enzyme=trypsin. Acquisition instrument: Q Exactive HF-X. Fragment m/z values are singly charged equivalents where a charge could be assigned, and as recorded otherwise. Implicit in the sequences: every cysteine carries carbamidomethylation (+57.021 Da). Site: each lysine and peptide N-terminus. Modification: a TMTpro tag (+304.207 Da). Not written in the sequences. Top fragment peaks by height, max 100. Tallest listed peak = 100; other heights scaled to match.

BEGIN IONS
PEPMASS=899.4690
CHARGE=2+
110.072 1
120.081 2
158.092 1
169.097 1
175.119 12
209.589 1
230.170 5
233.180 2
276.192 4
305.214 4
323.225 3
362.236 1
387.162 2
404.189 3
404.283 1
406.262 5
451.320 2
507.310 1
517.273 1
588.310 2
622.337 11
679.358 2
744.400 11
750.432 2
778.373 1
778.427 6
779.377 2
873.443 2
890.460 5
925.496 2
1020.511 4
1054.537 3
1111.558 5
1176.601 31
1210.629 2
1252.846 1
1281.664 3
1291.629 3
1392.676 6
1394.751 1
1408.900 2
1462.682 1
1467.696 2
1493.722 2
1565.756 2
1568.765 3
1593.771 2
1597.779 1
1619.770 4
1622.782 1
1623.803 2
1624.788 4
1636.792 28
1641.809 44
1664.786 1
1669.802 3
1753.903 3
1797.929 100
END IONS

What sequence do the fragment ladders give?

Precursor neutral mass is 1796.923 Da (m/z 899.4690, charge state 2+).

y series, reading in from the C-terminus, initial value water plus a proton (19.018):
y1 175.119: +156.101 = R
y? 404.189: +229.070 = tentatively D + N, order unknown
y? 517.273: +113.084 = L/I
y? 588.310: +71.037 = A
y? 744.400: +156.090 = tentatively R, or G + V, order unknown
y? 873.443: +129.043 = E
y? 1020.511: +147.068 = F
y? 1176.601: +156.090 = tentatively R, or G + V, order unknown
y? 1291.629: +115.028 = D
y? 1392.676: +101.047 = T
Remaining mass between the last y ion and MH+: 405.25 = T with the terminal +304.21

b series, read from the N-terminus, starting from a proton (1.007):
b1 406.262: +405.255 = T with the terminal +304.21
b2 507.310: +101.048 = T
b3 622.337: +115.027 = D
b4 679.358: +57.021 = G
b5 778.427: +99.069 = V
b6 925.496: +147.069 = F
b7 1054.537: +129.041 = E
b8 1111.558: +57.021 = G
b9 1210.629: +99.071 = V
b10 1281.664: +71.035 = A
b11 1394.751: +113.087 = L/I

Partial sequence: TTDGVFEGVAL<229.070>R. Mass does not tell L from I, so L stands for either.

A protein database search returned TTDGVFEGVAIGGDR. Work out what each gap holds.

GGD weighs 229.070, for the gap of 229.070.
The peptide's calculated mass is 1796.923 Da.

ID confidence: very high
Peak labels: 1797.929 = precursor+, 1176.601 = y12+, 175.119 = y1+, 622.337 = b3+, 744.400 = y8+, 1392.676 = y14+, 778.427 = b5+, 890.460 = precursor-H2O++, 1111.558 = b8+, 406.262 = b1+, 1020.511 = y10+, 305.214 = intact tag, 1054.537 = b7+, 1281.664 = b10+, 404.189 = y4+, 1291.629 = y13+, 1210.629 = b9+, 679.358 = b4+, 925.496 = b6+, 588.310 = y6+, 387.162 = y4-NH3+, 750.432 = a5+, 120.081 = imm(F), 873.443 = y9+, 1394.751 = b11+, 507.310 = b2+, 517.273 = y5+, 158.092 = y1-NH3+